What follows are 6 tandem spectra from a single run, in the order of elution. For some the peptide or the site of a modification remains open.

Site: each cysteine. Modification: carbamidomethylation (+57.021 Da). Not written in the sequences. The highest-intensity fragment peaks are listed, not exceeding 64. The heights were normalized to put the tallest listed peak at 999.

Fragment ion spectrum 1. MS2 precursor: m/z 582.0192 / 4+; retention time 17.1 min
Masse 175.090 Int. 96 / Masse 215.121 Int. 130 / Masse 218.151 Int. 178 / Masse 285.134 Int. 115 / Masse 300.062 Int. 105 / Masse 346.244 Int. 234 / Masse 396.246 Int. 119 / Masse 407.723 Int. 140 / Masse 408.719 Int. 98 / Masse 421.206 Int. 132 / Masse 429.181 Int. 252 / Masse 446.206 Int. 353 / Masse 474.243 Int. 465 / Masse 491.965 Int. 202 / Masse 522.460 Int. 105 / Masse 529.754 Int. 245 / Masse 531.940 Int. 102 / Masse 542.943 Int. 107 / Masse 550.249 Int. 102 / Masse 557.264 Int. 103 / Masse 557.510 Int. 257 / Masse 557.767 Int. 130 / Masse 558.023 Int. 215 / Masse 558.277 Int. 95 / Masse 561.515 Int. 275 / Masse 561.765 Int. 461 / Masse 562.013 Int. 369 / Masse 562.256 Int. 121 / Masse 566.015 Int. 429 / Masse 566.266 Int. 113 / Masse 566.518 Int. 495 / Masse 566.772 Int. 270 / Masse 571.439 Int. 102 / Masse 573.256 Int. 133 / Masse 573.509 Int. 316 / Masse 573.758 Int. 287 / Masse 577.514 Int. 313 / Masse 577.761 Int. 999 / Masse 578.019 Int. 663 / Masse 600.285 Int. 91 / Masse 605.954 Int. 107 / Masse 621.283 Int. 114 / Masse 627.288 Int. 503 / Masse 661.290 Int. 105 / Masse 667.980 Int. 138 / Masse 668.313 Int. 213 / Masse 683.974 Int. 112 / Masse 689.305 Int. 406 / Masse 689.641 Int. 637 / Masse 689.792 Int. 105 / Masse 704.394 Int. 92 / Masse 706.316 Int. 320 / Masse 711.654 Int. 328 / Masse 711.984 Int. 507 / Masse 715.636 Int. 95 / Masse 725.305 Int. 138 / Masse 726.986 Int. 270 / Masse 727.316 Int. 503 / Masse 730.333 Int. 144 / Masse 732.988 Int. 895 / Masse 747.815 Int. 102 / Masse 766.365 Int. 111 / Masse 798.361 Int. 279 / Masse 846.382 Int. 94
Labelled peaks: {"577.761": "parent-NH3++++", "732.988": "y18+++", "689.641": "y17+++ isotope", "627.288": "y15+++", "727.316": "b18+++ isotope", "474.243": "y8++", "566.015": "parent-CH4SO++++", "689.305": "y17+++", "446.206": "b4", "577.514": "parent-H2O++++", "798.361": "y13++", "726.986": "b18+++", "429.181": "b4-NH3", "346.244": "y3", "218.151": "y2", "730.333": "b6", "407.723": "y7-H2O++", "725.305": "y12-H2O++", "421.206": "b7-NH3++", "566.266": "parent-CH4SO++++ isotope", "766.365": "y13-CH4SO++", "689.792": "b11++", "550.249": "b9-NH3++", "704.394": "y6"}
Peptide candidates:
1. KMADFHKEEM(ox)DDQDKDKAK, 0.99
Explained intensity: 49%

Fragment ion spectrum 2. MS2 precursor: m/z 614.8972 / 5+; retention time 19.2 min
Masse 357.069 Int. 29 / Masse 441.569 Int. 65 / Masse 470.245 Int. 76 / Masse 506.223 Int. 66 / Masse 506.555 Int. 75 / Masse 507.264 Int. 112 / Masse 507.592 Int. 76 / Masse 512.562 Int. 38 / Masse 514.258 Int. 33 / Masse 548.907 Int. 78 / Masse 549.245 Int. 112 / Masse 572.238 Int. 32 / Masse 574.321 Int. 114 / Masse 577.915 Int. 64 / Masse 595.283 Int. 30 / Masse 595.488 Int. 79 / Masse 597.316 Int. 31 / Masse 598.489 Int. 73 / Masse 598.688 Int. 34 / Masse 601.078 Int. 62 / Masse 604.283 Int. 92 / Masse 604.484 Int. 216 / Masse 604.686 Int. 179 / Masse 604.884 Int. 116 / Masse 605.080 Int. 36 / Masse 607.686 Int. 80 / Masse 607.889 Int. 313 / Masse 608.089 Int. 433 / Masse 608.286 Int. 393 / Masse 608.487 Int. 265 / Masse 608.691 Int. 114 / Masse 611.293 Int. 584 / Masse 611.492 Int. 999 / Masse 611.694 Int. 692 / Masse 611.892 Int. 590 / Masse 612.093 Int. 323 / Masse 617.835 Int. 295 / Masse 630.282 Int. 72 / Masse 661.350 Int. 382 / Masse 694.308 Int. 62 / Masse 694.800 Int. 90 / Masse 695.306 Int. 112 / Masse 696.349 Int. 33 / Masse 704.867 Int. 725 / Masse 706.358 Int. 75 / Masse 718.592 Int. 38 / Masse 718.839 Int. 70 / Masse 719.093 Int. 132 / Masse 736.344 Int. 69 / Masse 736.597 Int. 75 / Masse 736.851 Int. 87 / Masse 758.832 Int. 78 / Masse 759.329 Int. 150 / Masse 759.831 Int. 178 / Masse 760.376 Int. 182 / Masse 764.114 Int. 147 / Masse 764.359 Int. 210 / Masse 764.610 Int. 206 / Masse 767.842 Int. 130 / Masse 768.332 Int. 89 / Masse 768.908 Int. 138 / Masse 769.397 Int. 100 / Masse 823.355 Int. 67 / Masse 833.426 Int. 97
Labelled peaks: {"611.492": "parent-NH3^5", "704.867": "y13++", "611.694": "parent-NH3^5 isotope", "611.892": "parent-NH3^5 2nd isotope", "611.293": "parent-H2O^5", "661.350": "y12++", "612.093": "parent-NH3^5 3rd isotope", "617.835": "y11++", "760.376": "y14-NH3++", "759.831": "b13-NH3++ isotope", "759.329": "b13-NH3++", "768.908": "y14++", "767.842": "b13++", "574.321": "y10++", "695.306": "b12-NH3++ isotope", "833.426": "y7", "694.800": "b12-NH3++", "758.832": "b13-H2O++", "470.245": "y13+++", "630.282": "b11-NH3++", "823.355": "b14-NH3++", "694.308": "b12-H2O++", "696.349": "y13-NH3++"}
Peptide candidates:
1. QAVEM(ox)KNDKSEEEQSSSSVKKDETNVK, 0.60
2. other, 0.40

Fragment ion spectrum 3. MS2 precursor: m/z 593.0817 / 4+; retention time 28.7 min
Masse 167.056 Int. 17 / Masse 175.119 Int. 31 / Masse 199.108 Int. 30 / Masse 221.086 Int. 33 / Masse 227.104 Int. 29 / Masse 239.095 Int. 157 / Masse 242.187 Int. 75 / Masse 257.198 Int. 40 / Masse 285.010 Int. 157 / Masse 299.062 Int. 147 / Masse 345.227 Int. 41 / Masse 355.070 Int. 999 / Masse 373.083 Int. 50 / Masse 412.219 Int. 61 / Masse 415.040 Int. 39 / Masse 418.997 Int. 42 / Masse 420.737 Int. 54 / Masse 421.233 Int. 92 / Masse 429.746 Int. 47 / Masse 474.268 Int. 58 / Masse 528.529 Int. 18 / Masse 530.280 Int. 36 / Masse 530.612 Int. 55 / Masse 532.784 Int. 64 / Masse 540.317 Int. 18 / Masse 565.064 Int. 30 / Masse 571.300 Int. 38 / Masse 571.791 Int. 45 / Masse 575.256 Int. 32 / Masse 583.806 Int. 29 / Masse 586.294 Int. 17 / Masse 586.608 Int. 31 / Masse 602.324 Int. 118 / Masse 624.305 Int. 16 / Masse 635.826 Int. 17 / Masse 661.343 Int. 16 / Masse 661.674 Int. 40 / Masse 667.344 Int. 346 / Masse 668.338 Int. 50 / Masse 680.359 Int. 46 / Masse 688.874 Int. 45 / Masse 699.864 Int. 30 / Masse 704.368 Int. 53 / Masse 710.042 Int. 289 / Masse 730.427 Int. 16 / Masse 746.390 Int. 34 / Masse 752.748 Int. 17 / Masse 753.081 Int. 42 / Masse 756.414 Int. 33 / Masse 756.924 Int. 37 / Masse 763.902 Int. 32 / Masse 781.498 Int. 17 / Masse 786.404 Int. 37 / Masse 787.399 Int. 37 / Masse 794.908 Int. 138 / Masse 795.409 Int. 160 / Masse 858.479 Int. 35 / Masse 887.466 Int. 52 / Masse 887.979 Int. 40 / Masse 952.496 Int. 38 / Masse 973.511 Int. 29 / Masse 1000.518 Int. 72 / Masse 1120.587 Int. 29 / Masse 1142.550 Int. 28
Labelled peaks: {"667.344": "y17+++", "710.042": "y18+++", "795.409": "y13++ isotope", "794.908": "y13++", "602.324": "y5", "421.233": "y7-NH3++", "242.187": "b2", "1000.518": "y17++", "532.784": "y18++++", "412.219": "int(KPEG)", "474.268": "y4", "530.612": "y13+++ isotope", "420.737": "y7-H2O++", "887.466": "y15++", "429.746": "y7++", "680.359": "y11-NH3++", "688.874": "y11++", "753.081": "y19+++ isotope", "345.227": "y3", "786.404": "y13-NH3++", "530.280": "y13+++", "858.479": "y7", "746.390": "y12++", "756.414": "b13++", "175.119": "y1", "973.511": "y8", "1120.587": "y9", "781.498": "b7", "752.748": "y19+++", "730.427": "y6", "624.305": "int(PEGKPD)"}
Peptide candidates:
1. IKKPEGKPDQKFDQKQELGR, 0.99
Explained intensity: 48%

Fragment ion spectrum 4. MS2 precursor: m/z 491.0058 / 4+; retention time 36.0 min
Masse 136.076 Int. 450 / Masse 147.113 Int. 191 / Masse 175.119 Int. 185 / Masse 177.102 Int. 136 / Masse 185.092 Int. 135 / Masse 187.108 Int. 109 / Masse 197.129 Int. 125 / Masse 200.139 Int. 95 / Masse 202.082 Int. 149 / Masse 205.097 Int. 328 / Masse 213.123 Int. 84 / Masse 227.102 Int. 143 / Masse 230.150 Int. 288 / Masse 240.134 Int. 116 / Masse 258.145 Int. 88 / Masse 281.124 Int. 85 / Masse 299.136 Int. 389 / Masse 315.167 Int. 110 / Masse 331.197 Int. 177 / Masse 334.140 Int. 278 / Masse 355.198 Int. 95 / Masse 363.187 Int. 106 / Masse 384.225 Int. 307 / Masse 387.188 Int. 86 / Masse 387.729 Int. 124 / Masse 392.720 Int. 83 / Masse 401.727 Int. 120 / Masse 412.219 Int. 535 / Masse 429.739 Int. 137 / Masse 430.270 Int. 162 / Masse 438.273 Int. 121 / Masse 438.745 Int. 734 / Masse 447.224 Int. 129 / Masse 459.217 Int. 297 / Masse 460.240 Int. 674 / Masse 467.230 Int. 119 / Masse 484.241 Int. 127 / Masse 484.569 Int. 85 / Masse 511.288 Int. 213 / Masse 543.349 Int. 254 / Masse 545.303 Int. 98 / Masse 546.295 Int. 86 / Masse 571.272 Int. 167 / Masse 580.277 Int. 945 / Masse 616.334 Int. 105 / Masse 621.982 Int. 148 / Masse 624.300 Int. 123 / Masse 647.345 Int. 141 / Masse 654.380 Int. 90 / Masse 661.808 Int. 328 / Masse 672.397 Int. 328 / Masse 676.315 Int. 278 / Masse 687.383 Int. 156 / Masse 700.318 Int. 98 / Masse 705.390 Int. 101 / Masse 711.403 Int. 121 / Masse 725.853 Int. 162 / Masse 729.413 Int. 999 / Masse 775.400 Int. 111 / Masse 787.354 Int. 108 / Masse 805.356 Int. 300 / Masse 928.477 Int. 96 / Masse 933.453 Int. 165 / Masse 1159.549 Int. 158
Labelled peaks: {"580.277": "y10++", "460.240": "y4", "412.219": "b4", "136.076": "imm(Y)", "299.136": "b3", "661.808": "y11++", "384.225": "a4", "805.356": "y7", "676.315": "y6", "511.288": "b5", "147.113": "y1", "571.272": "y5-H2O", "933.453": "y8", "725.853": "y12++", "1159.549": "y10", "202.082": "int(SN)", "621.982": "y16+++", "227.102": "int(PE)", "185.092": "b2", "484.241": "y12+++", "401.727": "b7++", "467.230": "y8++", "315.167": "int(SNI)", "787.354": "y7-H2O", "363.187": "y3", "700.318": "int(PEKESE)", "355.198": "int(PEK)", "258.145": "y2-H2O", "387.188": "y10+++", "281.124": "b3-H2O", "392.720": "b7-H2O++"}
Peptide candidates:
1. PSNIVKYPEKESEPSEK, 0.99
Explained intensity: 52%

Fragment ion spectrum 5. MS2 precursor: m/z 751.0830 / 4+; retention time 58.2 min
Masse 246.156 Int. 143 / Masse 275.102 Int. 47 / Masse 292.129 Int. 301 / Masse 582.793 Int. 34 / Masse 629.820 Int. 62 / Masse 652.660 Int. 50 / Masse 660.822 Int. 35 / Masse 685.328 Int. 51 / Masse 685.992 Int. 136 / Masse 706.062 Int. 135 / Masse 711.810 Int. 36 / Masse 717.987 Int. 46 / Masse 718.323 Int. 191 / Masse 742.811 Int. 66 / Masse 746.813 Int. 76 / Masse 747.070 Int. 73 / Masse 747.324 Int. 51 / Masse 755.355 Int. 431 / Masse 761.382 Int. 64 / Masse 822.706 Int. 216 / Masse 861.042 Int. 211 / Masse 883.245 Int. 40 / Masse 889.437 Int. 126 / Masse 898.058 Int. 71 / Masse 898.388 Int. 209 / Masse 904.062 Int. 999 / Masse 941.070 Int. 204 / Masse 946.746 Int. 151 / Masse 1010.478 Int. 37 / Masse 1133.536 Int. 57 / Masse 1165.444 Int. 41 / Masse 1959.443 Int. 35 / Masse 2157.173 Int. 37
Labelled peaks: {"904.062": "y22+++", "755.355": "y18+++", "292.129": "b2", "822.706": "y20+++", "861.042": "y21+++", "946.746": "y23+++", "246.156": "y2", "889.437": "y7", "761.382": "y6", "629.820": "y10++", "275.102": "b2-NH3", "1010.478": "y16-H2O++"}
Peptide candidates:
1. YQEDSDPERSDYEEQQLQKEEEAR, 0.90
Explained intensity: 63%

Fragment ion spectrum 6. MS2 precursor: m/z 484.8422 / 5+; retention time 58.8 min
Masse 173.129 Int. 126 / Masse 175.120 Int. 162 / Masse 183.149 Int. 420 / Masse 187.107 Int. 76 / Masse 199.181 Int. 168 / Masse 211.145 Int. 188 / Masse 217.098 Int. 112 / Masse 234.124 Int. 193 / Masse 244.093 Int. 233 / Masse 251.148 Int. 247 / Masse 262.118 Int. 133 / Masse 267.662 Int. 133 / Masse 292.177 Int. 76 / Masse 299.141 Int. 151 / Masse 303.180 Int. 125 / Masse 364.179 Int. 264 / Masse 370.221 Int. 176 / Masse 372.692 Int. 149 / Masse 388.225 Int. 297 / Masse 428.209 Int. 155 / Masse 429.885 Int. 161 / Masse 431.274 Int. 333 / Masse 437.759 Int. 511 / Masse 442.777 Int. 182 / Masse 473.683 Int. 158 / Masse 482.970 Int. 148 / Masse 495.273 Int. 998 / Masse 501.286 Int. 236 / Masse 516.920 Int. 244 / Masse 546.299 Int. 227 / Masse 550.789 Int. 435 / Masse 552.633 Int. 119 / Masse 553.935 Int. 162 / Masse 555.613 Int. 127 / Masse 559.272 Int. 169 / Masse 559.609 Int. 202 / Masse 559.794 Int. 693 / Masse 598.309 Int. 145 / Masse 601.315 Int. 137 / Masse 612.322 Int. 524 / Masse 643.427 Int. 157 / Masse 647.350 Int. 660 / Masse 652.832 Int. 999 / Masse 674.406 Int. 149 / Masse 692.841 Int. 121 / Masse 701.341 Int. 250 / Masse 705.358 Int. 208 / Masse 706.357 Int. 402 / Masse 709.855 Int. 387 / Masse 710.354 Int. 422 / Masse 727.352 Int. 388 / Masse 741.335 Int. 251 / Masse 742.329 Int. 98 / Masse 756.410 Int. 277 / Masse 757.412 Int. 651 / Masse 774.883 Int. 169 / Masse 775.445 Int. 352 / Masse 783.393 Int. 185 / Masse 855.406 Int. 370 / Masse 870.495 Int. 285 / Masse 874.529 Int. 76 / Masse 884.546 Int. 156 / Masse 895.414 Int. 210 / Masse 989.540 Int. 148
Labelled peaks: {"652.832": "y10++", "495.273": "y8++", "559.794": "y9++", "647.350": "y5", "612.322": "b7", "437.759": "y7++", "550.789": "y9-H2O++", "710.354": "y11++ isotope", "727.352": "b8", "709.855": "y11++", "855.406": "b9", "775.445": "y6", "431.274": "y3", "388.225": "y6++", "364.179": "b8++", "701.341": "y11-NH3++", "244.093": "int(QD)", "546.299": "y4", "234.124": "b6-NH3++", "783.393": "y12++", "370.221": "b4", "774.883": "y12-NH3++", "175.120": "y1", "428.209": "b9++", "989.540": "y8", "262.118": "int(FN)", "303.180": "y2", "292.177": "y7+++"}
Peptide candidates:
1. GGVRGGQDQFNWEDVKTDKQR, 0.99
Explained intensity: 58%

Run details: The biological source of the sample is Homo sapiens. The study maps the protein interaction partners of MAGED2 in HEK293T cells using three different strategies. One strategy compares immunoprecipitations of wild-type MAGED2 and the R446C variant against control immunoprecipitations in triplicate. Experimental condition: strain: HEK293T; material: cells. Protein digestion was performed with trypsin. Acquired with HCD fragmentation.